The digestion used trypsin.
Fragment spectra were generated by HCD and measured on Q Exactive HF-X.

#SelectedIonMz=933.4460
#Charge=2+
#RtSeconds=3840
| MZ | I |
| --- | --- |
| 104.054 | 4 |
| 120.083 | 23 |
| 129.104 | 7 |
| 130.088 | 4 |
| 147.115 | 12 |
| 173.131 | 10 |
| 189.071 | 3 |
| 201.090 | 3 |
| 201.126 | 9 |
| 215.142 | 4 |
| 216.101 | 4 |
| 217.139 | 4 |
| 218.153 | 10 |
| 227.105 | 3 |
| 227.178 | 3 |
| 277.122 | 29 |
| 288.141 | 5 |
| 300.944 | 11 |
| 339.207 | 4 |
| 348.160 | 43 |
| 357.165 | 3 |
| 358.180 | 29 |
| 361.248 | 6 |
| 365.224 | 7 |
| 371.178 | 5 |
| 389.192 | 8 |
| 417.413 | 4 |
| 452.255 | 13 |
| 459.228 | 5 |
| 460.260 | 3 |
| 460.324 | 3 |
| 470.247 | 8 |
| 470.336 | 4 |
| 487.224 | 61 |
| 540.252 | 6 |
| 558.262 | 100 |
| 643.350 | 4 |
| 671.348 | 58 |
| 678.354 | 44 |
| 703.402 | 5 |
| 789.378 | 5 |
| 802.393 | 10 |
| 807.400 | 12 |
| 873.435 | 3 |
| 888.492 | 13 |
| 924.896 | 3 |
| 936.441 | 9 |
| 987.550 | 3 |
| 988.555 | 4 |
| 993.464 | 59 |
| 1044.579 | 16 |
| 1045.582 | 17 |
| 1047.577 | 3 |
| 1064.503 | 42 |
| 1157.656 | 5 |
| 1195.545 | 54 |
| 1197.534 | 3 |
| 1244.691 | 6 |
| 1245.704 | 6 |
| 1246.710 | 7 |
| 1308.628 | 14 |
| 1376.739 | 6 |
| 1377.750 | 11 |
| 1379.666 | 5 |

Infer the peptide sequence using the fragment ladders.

Taking the precursor at m/z 933.4460 with its charge of 2+, we get a neutral mass of 1864.877 Da.

Starting from water plus a proton (19.018), the y series reads from the C-terminus:
y1 147.115: +128.097 = K
y2 218.153: +71.038 = A
y3 365.224: +147.071 = F
y4 452.255: +87.031 = S
y6 678.354: +226.099 = possibly E + P (order not shown)
y7 807.400: +129.046 = E
y8 936.441: +129.041 = E
y9 993.464: +57.023 = G
y10 1064.503: +71.039 = A
y11 1195.545: +131.042 = M
y12 1308.628: +113.083 = L/I
y13 1379.666: +71.038 = A
Going from the last y ion to the whole peptide (MH+): 486.22 = residues not identified by this step

b series, read from the N-terminus, beginning at a proton (1.007):
b(n) 358.180: +357.173 = residues not identified by this step
b(n) 487.224: +129.044 = E
b(n) 558.262: +71.038 = A
b(n) 671.348: +113.086 = L/I
b(n) 802.393: +131.045 = M
b(n) 873.435: +71.042 = A

The steps fix [357.173 Da]EALMAGEE[226.099 Da]SFAK, where a mass stands for residues that they leave open. Read L as L or I.

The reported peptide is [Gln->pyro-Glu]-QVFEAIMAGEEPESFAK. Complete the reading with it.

[Gln->pyro-Glu]-QVF accounts for the 357.173 gap (calc. 357.169).
PE accounts for the 226.099 gap (calc. 226.095).
The peptide's calculated mass is 1864.855 Da.

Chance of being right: 99%
Fragment assignments:
* 104.05 = immonium M
* 120.08 = immonium F
* 129.10 = y1-H2O
* 130.09 = y1-NH3
* 147.12 = y1
* 201.09 = internal EA
* 201.13 = y2-NH3
* 218.15 = y2
* 227.11 = internal EP
* 277.12 = internal FE
* 348.16 = internal FEA
* 358.18 = b3
* 365.22 = y3
* 452.26 = y4
* 459.23 = a4
* 487.22 = b4
* 540.25 = b5-H2O
* 558.26 = b5
* 643.35 = a6
* 671.35 = b6
* 678.35 = y6
* 802.39 = b7
* 807.40 = y7
* 873.44 = b8
* 936.44 = y8
* 993.46 = y9
* 1064.50 = y10
* 1195.55 = y11
* 1308.63 = y12
* 1379.67 = y13
Another precursor seems to contribute: SIMGVMSLGVGQGADVTIK (2+), giving y3 361.25, b4 389.19, y9 888.49, y11 1044.58, y13 1244.69